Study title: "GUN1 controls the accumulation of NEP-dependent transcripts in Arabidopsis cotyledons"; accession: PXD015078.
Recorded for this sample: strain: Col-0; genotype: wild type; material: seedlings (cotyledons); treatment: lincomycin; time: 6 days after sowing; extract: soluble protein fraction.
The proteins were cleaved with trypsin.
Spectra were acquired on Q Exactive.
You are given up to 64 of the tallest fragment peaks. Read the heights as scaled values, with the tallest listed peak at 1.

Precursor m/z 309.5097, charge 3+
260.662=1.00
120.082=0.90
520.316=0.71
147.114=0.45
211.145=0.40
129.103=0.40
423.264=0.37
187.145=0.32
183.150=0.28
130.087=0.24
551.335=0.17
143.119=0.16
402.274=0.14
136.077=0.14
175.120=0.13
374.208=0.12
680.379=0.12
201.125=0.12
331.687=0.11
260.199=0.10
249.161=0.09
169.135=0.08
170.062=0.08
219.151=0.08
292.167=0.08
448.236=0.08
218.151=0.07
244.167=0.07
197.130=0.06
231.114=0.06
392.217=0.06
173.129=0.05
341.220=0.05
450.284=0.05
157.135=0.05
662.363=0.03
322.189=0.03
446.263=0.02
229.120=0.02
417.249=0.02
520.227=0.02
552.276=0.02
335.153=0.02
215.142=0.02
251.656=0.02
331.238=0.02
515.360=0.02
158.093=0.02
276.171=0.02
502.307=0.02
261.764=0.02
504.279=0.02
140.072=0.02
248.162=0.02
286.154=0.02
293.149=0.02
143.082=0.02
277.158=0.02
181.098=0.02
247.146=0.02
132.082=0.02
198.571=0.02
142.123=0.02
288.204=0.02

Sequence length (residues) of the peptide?
It contains 7 residues.

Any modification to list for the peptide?
No modifications to list.

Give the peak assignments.
147.114 is y(1) +K | 450.284 is y(3) +FR | 551.335 is y(4) +T | 276.171 is y(4)^2 | 680.379 is y(5) +E | 247.146 is b(2) +FV | 129.103 is y(1)-H2O | 130.087 is y(1)-NH3 | 662.363 is y(5)-H2O | 331.687 is y(5)-H2O^2 | 219.151 is a(2) | 120.082 is Imm-F

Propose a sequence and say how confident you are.
FVETFRK
Posterior probability: 90%

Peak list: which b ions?
b2.